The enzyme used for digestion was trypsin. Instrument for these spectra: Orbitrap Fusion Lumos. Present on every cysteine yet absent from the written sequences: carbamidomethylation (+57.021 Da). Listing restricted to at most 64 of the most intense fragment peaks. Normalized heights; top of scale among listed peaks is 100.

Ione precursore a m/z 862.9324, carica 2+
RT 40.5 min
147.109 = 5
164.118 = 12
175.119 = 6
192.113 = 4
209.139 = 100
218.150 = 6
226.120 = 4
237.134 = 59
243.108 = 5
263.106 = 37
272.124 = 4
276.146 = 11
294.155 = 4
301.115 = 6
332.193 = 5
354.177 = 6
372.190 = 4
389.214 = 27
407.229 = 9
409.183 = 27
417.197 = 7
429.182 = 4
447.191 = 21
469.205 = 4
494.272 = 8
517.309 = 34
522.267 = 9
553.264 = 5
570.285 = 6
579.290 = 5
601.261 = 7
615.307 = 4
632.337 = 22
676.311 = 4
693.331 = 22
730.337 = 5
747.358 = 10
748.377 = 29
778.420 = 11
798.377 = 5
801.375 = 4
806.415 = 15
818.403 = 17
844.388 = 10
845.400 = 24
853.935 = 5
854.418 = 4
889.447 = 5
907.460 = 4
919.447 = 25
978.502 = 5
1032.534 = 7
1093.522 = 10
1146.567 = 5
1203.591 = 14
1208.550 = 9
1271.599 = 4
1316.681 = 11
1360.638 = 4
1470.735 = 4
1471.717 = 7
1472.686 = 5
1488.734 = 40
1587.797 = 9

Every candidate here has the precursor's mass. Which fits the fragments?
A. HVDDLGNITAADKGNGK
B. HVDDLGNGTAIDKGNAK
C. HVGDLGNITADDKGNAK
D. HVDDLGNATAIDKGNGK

(C)
Matched b and y ions per candidate: 3 for A, 10 for B, 25 for C and 3 for D.

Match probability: 99%
Explained peaks: 209.139 is a2 | 218.150 is y2 | 237.134 is b2 | 243.108 is int(GNA) | 272.124 is int(VGD) | 276.146 is b3-H2O | 294.155 is b3 | 332.193 is y3 | 372.190 is y4-NH3 | 389.214 is y4 | 409.183 is b4 | 494.272 is a5 | 517.309 is y5 | 522.267 is b5 | 579.290 is b6 | 615.307 is y6-NH3 | 632.337 is y6 | 676.311 is b7-NH3 | 693.331 is b7 | 730.337 is y7-NH3 | 747.358 is y7 | 778.420 is a8 | 801.375 is y8-NH3 | 806.415 is b8 | 818.403 is y8 | 853.935 is parent-H2O 2+ | 854.418 is parent-NH3 2+ | 889.447 is b9-H2O | 907.460 is b9 | 919.447 is y9 | 978.502 is b10 | 1032.534 is y10 | 1093.522 is b11 | 1146.567 is y11 | 1203.591 is y12 | 1208.550 is b12 | 1316.681 is y13 | 1488.734 is y15 | 1587.797 is y16